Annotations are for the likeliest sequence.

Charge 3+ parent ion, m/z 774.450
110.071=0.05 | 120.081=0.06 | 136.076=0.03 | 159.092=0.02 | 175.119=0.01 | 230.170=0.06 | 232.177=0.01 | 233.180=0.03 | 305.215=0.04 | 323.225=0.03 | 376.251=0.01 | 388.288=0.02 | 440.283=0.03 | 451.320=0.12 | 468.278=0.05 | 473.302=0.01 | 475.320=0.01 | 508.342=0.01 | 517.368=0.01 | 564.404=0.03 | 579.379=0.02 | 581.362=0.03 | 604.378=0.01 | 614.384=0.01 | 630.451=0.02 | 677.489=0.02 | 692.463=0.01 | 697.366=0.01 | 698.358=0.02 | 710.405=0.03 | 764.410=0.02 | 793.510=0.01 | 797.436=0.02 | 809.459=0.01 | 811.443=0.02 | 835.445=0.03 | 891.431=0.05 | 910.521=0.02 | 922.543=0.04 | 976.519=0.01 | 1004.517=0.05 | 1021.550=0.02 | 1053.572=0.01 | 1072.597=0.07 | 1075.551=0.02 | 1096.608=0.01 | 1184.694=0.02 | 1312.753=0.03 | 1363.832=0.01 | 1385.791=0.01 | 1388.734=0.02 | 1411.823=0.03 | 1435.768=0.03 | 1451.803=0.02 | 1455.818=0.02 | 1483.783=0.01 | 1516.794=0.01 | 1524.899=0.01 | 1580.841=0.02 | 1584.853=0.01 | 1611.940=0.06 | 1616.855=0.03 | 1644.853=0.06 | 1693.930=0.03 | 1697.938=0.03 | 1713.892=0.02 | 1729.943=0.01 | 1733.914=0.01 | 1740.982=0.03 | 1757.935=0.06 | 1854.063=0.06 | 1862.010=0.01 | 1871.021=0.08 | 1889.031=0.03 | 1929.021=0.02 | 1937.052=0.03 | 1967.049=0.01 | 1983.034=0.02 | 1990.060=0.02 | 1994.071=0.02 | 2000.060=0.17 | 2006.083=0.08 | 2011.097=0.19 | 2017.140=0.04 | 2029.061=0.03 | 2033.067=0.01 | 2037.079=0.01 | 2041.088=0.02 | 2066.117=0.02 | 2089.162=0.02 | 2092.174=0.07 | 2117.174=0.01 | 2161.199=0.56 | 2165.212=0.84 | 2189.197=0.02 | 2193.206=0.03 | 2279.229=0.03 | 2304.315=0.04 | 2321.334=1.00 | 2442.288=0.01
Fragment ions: no ion series assigned
Possible sequences: no reliable match

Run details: The biological source of the sample is Rattus norvegicus. Conditions of this sample: material: hippocampus; time: young adult (8 weeks old at start); tmt mix: ethanol gavage and water gavage rats; fraction: 14. Proteins were proteolysed with trypsin. Analysis was carried out on Q Exactive HF.